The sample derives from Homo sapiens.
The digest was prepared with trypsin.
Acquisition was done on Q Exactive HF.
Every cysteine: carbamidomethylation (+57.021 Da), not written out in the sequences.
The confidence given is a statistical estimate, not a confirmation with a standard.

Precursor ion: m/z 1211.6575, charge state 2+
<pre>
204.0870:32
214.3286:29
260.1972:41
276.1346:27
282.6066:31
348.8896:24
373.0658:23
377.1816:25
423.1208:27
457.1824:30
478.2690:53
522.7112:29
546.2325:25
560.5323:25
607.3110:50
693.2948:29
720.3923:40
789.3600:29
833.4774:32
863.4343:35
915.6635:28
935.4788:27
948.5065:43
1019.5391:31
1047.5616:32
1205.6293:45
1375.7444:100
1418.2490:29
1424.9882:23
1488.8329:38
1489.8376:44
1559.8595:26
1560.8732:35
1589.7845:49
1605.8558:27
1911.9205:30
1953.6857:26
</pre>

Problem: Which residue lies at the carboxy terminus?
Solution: That is lysine (K).

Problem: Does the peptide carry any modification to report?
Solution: None to report.

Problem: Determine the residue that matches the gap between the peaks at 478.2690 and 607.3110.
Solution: Peak-to-peak difference 129.0420; matches glutamate (E), residue mass 129.0426.

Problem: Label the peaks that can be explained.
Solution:
260.1972 → y2+
478.2690 → y4+
607.3110 → y5+
720.3923 → y6+
833.4774 → y7+
863.4343 → b7+
948.5065 → y8+
1019.5391 → y9+
1047.5616 → b9+
1205.6293 → y11+
1375.7444 → y13+
1488.8329 → y14+
1489.8376 → y14+ M+1
1559.8595 → y15+
1560.8732 → y15+ M+1

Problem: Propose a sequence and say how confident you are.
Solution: LKGYTNWAIGLSVADLIESMLK - 99%

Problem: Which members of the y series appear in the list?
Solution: y2, y4, y5, y6, y7, y8, y9, y11, y13, y14 and y15.

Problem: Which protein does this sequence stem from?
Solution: L-lactate dehydrogenase B chain (LDHB, P07195), residues 245 to 266.